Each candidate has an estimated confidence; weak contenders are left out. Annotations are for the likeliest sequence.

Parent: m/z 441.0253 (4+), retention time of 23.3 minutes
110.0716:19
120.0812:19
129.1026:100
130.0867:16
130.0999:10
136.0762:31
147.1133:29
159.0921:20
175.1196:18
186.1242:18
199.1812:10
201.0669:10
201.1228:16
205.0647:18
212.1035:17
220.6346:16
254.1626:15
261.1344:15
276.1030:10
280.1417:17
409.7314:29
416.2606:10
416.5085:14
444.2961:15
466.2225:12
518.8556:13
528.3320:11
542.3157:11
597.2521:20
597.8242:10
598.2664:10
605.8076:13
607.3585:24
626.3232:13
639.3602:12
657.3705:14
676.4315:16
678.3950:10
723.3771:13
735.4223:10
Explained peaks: {"y1": 147.1133, "y3+++": 130.0999, "y9++": 518.8556, "y12++": 676.4315, "y15++++": 416.2606, "b6": 626.3232, "y1-H2O": 129.1026, "y1-NH3": 130.0867, "b13-H2O++": 678.3950, "b14-NH3++": 735.4223, "y15++++ isotope": 416.5085}
Rank 1: VPNVTDVGLKPRPIKK
Est. probability: 0.90
Formula: C80H141N23O21
Precursor error: +2.8 ppm
Matched intensity: 34%
Bond coverage: 6 of 15
Stretches of unproven order: P2-V4, T5-D6, G8-P13, I14-K15

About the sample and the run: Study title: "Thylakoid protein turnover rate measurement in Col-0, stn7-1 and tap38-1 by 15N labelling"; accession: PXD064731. The sample material stems from Arabidopsis thaliana. Sample conditions: strain: Col-0; genotype: wild type; treatment: 15N metabolic labelling. Cleaved with trypsin. How were the spectra acquired? On Orbitrap Exploris 240, using HCD.